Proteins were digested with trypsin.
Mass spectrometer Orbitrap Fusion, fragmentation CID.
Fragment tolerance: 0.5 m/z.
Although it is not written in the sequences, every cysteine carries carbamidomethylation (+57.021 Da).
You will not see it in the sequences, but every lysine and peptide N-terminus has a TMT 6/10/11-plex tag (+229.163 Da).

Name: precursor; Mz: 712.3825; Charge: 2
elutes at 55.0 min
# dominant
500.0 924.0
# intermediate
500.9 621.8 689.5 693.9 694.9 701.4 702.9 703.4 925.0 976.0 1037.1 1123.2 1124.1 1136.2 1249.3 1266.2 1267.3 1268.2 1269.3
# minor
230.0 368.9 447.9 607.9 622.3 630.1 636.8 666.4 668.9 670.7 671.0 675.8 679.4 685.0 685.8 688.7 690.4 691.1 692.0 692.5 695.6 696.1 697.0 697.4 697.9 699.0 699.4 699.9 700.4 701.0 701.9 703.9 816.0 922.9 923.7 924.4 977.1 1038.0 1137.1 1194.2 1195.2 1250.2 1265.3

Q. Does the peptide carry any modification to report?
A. Nope.

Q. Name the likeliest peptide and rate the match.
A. AFCNSDIVIR 0.98

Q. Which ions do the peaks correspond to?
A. y4 (500.0), y7 (816.0), y8 (976.0), y9 (1123.2), b2 (447.9), b3 (607.9), b6 (924.0), b7 (1037.1), b8 (1136.2), b9 (1249.3), y3-H2O (368.9), y6-NH3 (685.0), a4 (693.9), y4 M+1 (500.9), y8 M+1 (977.1), b7 M+1 (1038.0), y9 M+1 (1124.1), b8 M+1 (1137.1), b9 M+1 (1250.2)

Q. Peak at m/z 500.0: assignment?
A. That peak, m/z 500.0, is y4: the last 4 residues (IVIR), charge 1+.

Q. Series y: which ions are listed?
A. y4, y7, y8 and y9.